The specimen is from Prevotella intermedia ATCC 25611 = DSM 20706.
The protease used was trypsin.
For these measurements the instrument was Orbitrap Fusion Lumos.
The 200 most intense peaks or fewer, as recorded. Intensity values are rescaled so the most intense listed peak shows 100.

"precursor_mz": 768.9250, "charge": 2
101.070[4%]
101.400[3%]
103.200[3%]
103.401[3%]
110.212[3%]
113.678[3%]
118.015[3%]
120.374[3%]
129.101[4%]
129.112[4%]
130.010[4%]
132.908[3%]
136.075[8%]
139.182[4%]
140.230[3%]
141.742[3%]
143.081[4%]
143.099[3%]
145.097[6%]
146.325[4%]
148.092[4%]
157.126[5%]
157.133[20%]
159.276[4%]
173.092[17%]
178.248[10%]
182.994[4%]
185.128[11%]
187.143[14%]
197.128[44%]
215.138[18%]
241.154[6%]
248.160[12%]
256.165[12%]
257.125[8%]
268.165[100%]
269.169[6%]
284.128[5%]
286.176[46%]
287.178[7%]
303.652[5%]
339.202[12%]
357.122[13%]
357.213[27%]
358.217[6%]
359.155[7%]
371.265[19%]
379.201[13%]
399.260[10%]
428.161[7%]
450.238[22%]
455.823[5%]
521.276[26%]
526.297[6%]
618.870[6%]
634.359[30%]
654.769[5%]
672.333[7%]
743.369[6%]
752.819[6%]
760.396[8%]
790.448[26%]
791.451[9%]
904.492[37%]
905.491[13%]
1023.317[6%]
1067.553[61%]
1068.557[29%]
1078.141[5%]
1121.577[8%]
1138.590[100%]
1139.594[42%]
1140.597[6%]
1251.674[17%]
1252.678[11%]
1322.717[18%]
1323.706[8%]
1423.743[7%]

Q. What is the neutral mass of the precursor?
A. That works out to 1535.835 Da: (m/z − 1.00728) × 2.

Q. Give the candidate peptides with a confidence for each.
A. ITAIAYNGVLAAMTK
Conf.: 0.99
Other possibilities: none found

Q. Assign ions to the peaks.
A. y1-H2O at 129.101, imm(Y) at 136.075, internal AA at 143.081, internal TA-CO at 145.097, internal AI-CO at 157.133, internal TA at 173.092, internal AI at 185.128, a2 at 187.143, b2-H2O at 197.128, b2 at 215.138, y2 at 248.160, internal AIA at 256.165, b3-H2O at 268.165, b3-H2O isotope at 269.169, b3 at 286.176, b3 isotope at 287.178, internal TAIA at 357.213, internal TAIA isotope at 358.217, a4 at 371.265, y3 at 379.201, b4 at 399.260, y4 at 450.238, y5 at 521.276, y6 at 634.359, y8 at 790.448, y8 isotope at 791.451, y9 at 904.492, y9 isotope at 905.491, y10 at 1067.553, y10 isotope at 1068.557, y11 at 1138.590, y11 isotope at 1139.594, y11 2nd isotope at 1140.597, y12 at 1251.674, y12 isotope at 1252.678, y13 at 1322.717

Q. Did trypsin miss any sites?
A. Zero missed sites.

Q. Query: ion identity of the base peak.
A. m/z 268.165, ion b3-H2O, the first 3 residues (ITA), charge 1+ after loss of water.

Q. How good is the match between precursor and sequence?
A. The calculated value is m/z 768.9264, and the resulting error is -1.8 ppm.

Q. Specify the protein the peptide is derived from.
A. TonB-dependent receptor (CLI71_08010, A0A2A6EEY0), residues 397 to 411; it is shared, with other genes numbering 13.